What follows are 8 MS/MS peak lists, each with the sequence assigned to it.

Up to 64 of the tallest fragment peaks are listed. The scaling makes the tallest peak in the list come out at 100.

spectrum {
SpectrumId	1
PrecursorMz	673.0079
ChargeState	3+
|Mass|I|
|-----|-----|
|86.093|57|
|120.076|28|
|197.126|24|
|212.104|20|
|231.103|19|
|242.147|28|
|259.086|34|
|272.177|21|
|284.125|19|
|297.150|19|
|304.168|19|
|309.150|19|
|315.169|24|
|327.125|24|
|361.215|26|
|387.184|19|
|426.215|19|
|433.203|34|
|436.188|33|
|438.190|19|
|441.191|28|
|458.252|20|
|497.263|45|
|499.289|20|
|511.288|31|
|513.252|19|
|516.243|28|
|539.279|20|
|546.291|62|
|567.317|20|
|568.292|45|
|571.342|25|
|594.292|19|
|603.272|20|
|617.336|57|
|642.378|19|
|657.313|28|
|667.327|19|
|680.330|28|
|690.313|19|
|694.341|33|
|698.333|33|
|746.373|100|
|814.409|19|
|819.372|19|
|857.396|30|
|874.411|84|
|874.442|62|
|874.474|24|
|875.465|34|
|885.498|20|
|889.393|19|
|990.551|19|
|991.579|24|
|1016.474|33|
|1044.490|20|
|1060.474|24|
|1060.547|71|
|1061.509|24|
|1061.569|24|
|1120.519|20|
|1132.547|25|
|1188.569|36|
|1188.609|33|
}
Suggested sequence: EELSGSLLQSVQEALEER
Conf.: 0.90
PTMs: none
Calculated monoisotopic mass: 2016.0011 Da
Assignments:
746.373	y6
1060.547	y9
874.442	y7
546.291	y4
617.336	y5
1188.569	y10
433.203	y3
698.333	b7-H2O
857.396	y7-NH3
441.191	b4-H2O
516.243	b5
315.169	int QSV
603.272	b6
231.103	a2
814.409	y15-H2O^2
304.168	y2
667.327	precursor-NH3^3

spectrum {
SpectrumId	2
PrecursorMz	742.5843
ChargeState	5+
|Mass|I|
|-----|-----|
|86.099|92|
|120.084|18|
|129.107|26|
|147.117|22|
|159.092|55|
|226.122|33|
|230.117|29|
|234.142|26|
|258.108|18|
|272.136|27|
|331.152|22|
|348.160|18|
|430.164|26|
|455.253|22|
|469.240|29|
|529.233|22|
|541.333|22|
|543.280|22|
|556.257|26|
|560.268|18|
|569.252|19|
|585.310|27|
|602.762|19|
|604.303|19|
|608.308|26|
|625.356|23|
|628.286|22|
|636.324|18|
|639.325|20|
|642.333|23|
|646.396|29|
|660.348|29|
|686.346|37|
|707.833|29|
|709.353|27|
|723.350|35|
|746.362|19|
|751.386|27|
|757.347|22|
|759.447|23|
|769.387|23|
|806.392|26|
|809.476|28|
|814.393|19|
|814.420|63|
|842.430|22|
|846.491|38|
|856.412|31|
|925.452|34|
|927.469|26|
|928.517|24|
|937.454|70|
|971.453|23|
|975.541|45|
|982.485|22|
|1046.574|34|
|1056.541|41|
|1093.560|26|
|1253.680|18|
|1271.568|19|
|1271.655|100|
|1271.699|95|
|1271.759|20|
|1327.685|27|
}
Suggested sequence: KLGGDNTQLEAAEWLGLLGDEQVPQAESILDALSK
Conf.: 0.90
PTMs: none
Calculated monoisotopic mass: 3707.8894 Da
Assignments:
1271.699	y12
86.099	Imm-L/I
814.420	y15^2
159.092	Imm-W
975.541	y9
1056.541	b10
846.491	y8
686.346	b7
1046.574	y10
585.310	b6
234.142	y2
759.447	y7
842.430	b16^2
814.393	b8
1253.680	y12-H2O

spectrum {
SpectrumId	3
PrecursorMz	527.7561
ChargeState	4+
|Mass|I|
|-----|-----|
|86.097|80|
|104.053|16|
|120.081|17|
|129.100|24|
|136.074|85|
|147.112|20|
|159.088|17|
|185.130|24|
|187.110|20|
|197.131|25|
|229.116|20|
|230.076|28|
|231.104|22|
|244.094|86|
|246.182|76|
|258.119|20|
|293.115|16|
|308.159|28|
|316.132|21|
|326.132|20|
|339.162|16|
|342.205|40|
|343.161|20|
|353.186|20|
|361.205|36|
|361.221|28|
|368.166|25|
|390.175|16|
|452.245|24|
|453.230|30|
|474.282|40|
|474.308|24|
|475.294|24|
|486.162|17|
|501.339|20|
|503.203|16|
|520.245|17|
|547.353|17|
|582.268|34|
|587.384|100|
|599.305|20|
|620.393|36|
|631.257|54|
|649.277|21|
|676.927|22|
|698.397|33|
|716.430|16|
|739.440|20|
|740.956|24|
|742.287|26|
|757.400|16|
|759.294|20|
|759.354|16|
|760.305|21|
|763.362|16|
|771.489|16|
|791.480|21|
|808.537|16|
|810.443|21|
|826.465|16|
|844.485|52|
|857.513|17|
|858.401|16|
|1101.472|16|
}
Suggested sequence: DQMQQQLNDYEQLLDVK
Conf.: 0.99
PTMs: none
Calculated monoisotopic mass: 2106.9892 Da
Assignments:
587.384	y5
244.094	b2
136.074	Imm-Y
86.097	Imm-L/I
246.182	y2
631.257	b5
844.485	y7
342.205	int LLD
361.205	y3
698.397	y6-NH3
230.076	int ND
742.287	b6-NH3
343.161	int LND
147.112	y1
759.294	b6
486.162	b4-NH3
104.053	Imm-M
826.465	y7-H2O
293.115	int YE
1101.472	b9

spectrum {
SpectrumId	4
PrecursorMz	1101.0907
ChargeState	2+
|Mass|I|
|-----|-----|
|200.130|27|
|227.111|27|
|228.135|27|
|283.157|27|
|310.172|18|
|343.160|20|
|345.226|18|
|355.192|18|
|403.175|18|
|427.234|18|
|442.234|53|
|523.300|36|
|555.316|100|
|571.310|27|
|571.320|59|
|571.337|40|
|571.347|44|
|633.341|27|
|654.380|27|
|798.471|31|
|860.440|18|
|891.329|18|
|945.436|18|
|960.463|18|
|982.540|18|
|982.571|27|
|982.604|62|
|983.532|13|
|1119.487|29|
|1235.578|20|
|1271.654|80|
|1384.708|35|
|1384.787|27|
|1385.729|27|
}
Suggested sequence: DVLNLVYLC[Carbamidomethyl]EALNLPEVAR
Conf.: 0.90
PTMs: carbamidomethylation on C9
Calculated monoisotopic mass: 2200.1562 Da
Assignments:
555.316	b5
1271.654	y11
571.320	y5
442.234	b4
1384.708	y12
982.571	y9
228.135	int LN
654.380	b6
1385.729	b12-H2O
310.172	b3-H2O
345.226	y3

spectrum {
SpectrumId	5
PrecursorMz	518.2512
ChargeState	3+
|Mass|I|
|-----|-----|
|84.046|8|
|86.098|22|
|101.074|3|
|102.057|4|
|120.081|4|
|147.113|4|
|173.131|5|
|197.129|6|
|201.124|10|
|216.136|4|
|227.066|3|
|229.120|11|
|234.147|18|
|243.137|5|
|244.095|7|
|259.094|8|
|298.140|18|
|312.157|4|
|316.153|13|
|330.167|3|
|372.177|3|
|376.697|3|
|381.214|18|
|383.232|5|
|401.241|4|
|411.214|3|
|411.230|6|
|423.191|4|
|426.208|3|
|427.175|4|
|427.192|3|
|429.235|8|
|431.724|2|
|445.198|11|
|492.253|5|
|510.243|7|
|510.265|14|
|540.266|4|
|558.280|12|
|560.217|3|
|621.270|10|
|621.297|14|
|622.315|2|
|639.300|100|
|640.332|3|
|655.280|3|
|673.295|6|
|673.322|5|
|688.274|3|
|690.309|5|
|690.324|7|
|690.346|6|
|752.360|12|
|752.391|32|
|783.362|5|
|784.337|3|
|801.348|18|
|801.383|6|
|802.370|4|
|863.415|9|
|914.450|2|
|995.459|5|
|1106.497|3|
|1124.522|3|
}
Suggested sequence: IDSLEDQIEEFSK
Conf.: 0.99
PTMs: none
Calculated monoisotopic mass: 1551.7304 Da
Assignments:
639.300	y5
752.391	y6
86.098	Imm-L/I
381.214	y3
298.140	b3-H2O
234.147	y2
801.348	b7
621.297	y5-H2O
510.265	y4
316.153	b3
558.280	b5
229.120	b2
445.198	int DSLE
201.124	a2
863.415	y7-NH3
84.046	Imm-E-H2O
259.094	int EE
429.235	b4
244.095	int DQ
673.295	b6
411.230	b4-H2O
783.362	b7-H2O
995.459	y8
243.137	int LE
492.253	y4-H2O
312.157	int SLE-H2O
120.081	Imm-F
216.136	y2-H2O
540.266	b5-H2O
401.241	a4
147.113	y1
655.280	b6-H2O
330.167	int SLE
376.697	y6^2
372.177	int IEE
1106.497	y9-H2O
1124.522	y9
784.337	b7-NH3
431.724	y7-H2O^2
914.450	b8

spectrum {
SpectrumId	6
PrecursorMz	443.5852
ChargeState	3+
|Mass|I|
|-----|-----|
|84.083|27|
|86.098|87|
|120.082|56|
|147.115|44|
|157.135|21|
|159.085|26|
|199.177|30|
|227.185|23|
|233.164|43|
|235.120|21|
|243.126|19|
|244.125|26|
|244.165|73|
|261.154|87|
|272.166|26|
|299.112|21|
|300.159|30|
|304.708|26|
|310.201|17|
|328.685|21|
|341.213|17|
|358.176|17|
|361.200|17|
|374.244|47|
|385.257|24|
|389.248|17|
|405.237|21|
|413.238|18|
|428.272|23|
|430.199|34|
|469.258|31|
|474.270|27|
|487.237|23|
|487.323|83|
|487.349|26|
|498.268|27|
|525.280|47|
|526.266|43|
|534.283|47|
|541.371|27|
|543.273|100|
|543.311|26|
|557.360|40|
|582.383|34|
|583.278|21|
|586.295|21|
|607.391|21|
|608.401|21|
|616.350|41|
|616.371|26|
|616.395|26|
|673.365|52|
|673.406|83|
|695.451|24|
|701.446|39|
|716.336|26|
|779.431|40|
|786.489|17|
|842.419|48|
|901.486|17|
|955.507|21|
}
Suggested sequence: LLNSDLGELINK
Conf.: 0.99
PTMs: none
Calculated monoisotopic mass: 1327.7347 Da
Assignments:
543.273	b5
261.154	y2
86.098	Imm-L/I
487.323	y4
244.165	y4^2
842.419	b8
374.244	y3
147.115	y1
199.177	a2
616.371	y5
244.125	y2-NH3
328.685	y6-NH3^2
955.507	b9
413.238	int LGEL
341.213	b3
901.486	y8

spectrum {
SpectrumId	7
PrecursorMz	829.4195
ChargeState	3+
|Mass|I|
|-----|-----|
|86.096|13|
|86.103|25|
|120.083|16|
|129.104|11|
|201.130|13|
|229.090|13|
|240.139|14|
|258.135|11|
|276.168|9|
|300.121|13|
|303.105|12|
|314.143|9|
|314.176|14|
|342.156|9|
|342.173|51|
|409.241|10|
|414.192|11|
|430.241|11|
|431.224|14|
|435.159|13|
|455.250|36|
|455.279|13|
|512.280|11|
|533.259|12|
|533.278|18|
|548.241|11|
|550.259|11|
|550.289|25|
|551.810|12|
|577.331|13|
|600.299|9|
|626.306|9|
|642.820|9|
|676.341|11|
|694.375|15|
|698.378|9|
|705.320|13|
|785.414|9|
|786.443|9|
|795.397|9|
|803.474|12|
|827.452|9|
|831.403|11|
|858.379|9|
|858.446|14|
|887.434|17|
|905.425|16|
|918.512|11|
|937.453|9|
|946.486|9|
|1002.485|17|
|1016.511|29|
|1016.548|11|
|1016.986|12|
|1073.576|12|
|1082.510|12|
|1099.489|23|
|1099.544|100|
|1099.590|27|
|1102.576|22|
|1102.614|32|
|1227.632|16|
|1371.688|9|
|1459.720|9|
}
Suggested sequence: [Acetyl]-ADLLGSILSSMEKPPSLGDQETR
Conf.: 0.90
PTMs: acetylation on the N-terminus
Calculated monoisotopic mass: 2485.2370 Da
Assignments:
1099.544	y10
455.250	b4
1016.511	y19^2
887.434	y8-H2O
1002.485	y9
905.425	y8
1227.632	y11
694.375	b7-H2O
314.176	a3
705.320	y6
86.096	Imm-L/I
435.159	int SSME
533.259	y4
1082.510	y10-NH3
831.403	y15^2
512.280	b5
258.135	y4-H2O^2
276.168	y2

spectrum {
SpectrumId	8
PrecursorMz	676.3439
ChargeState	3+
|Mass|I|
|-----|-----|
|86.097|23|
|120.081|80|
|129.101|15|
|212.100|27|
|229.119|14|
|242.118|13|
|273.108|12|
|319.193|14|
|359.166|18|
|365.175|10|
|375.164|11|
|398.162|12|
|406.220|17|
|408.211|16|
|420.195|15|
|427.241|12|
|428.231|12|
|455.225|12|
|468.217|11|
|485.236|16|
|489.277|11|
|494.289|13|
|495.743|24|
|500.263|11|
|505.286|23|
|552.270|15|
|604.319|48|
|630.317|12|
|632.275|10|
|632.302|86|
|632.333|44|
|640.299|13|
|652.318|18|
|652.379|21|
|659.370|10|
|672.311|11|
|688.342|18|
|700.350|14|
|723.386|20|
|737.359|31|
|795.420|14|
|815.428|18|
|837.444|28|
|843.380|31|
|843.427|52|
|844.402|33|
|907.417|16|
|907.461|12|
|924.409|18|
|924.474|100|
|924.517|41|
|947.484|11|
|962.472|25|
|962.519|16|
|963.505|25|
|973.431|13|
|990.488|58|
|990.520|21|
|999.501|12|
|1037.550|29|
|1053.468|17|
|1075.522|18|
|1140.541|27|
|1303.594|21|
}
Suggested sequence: DRVGGFPNFLSNAFVSTAK
Conf.: 0.90
PTMs: none
Calculated monoisotopic mass: 2026.0272 Da
Assignments:
924.474	y9
120.081	Imm-F
990.488	b9
843.427	b8
1037.550	y10
837.444	y8
495.743	b9^2
86.097	Imm-L/I
652.379	y6
688.342	b13^2
129.101	y1-H2O
319.193	y3
428.231	b4
907.461	y9-NH3
468.217	b5-NH3
947.484	y18-H2O^2

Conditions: The sample derives from Homo sapiens. Cleavage enzyme: trypsin. Data were collected on TripleTOF 5600.